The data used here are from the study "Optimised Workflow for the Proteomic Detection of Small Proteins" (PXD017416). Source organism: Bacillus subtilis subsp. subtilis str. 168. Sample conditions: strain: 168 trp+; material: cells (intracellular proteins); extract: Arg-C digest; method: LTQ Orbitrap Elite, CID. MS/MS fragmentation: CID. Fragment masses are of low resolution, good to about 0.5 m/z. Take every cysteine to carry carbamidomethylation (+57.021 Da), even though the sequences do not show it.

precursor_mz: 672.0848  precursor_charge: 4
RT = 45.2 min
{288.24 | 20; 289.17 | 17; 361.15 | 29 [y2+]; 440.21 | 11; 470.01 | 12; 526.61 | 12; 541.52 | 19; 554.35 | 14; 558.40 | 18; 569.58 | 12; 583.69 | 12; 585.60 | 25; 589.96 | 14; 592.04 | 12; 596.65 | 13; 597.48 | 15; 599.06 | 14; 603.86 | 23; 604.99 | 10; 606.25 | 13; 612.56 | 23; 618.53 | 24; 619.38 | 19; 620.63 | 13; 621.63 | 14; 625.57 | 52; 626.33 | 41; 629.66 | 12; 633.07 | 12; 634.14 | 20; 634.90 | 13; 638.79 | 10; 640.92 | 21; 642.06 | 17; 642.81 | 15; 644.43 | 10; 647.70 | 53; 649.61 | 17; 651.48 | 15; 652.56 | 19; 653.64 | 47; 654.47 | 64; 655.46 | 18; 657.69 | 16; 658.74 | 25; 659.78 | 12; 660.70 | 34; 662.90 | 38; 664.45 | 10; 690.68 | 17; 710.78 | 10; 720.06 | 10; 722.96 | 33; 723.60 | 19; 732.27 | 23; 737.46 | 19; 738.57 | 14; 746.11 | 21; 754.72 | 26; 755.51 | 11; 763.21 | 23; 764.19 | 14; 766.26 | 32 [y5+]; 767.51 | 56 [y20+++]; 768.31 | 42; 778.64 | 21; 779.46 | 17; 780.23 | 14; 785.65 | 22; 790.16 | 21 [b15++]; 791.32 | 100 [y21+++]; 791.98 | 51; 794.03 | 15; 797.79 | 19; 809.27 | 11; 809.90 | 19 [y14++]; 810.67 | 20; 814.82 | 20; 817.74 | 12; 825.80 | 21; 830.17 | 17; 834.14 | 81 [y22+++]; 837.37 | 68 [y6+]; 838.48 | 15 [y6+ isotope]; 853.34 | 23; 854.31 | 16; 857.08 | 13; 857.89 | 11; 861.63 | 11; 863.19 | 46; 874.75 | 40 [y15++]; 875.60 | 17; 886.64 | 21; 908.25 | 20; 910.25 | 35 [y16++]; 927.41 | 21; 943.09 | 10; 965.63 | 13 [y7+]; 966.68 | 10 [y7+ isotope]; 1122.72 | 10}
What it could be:
1) VSKASQEHAEQAIQAAAKAFEEWR, 0.99
Modifications: none | Theoretical neutral mass: 2684.3307 Da | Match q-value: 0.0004 | Source protein: 1-pyrroline-5-carboxylate dehydrogenase 2 (putC, P94391) | Location: 67-90 | Precursor neutral mass: 2684.310 Da